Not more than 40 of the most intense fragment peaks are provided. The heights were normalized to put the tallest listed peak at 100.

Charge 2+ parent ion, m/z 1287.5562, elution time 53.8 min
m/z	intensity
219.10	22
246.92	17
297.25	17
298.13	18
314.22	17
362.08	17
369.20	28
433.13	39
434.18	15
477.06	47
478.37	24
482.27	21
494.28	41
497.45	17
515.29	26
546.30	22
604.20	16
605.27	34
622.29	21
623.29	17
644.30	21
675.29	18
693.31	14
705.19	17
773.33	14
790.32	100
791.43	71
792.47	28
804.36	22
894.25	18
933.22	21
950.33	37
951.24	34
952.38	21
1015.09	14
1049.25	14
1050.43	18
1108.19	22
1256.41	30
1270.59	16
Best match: M[Oxidation]VDALQFHEEHGDVC[Carbamidomethyl]PAQW[Dioxidation]EK
P(correct): 85%
PTMs: oxidation on M1, carbamidomethylation on C15 and dioxidation on W19 | Precursor mass error: +1.1 ppm | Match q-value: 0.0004 | Neutral mass: 2573.098 Da
Assigned peaks: y3 +W[Dioxidation]EK (494.28), y4 +Q (622.29), y5 +A (693.31), y6 +P (790.32), y7 +C[Carbamidomethyl] (950.33), y16++ (1015.09), b3 +M[Oxidation]VD (362.08), b4 +A (433.13), b5 +L (546.30), y4-H2O (604.20), y4-NH3 (605.27), y5-H2O (675.29), y6-NH3 (773.33), b7-NH3 (804.36), a2 (219.10), b4 iso1 (434.18)

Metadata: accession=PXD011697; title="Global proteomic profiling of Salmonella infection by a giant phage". Organism: Salmonella phage SPN3US. Recorded for this sample: material: cells; medium: M9CA medium with glucose. Digestion of the proteins employed trypsin. Instrument: Orbitrap Fusion Lumos. Fragment tolerance: 0.5 m/z.